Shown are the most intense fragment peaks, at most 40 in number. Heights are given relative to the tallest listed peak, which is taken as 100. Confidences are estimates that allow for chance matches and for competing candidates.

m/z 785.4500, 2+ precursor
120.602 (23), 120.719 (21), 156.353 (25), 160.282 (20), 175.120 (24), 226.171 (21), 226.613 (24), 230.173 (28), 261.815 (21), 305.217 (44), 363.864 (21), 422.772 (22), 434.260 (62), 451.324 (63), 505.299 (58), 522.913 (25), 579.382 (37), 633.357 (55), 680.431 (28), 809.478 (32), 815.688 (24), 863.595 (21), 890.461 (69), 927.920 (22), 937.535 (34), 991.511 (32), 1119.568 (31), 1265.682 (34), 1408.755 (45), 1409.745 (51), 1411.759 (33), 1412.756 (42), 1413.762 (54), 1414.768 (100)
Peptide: [+304.2071]-EAQQETQK[+304.2071]
Estimated probability: 99%
Protein match: SH3 domain-binding protein 5-like (Sh3bp5l, Q99LH9) | Protein positions: 125-132 | Protein's organism: Mus musculus | Observed mass: 1568.885 Da
Fragment annotation:
120.602 23 ?
120.719 21 ?
156.353 25 ?
160.282 20 ?
175.120 24 ?
226.171 21 ?
226.613 24 ?
230.173 28 ?
261.815 21 ?
305.217 44 whole tag
363.864 21 ?
422.772 22 ?
434.260 62 b1
451.324 63 y1
505.299 58 b2
522.913 25 ?
579.382 37 y2
633.357 55 b3
680.431 28 y3
809.478 32 y4
815.688 24 ?
863.595 21 ?
890.461 69 b5
927.920 22 ?
937.535 34 y5
991.511 32 b6
1119.568 31 b7
1265.682 34 ?
1408.755 45 ?
1409.745 51 ?
1411.759 33 ?
1412.756 42 ?
1413.762 54 ?
1414.768 100 ?

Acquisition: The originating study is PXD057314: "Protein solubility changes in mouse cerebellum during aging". The sample analysed here came from Mus musculus. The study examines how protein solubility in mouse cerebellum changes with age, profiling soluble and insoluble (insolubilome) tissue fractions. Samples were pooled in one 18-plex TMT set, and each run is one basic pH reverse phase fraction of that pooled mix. The sample: run type: fraction series; material: cerebellum; fraction: 42. Protein cleavage by trypsin. Data were collected with HCD fragmentation on Orbitrap Exploris 480.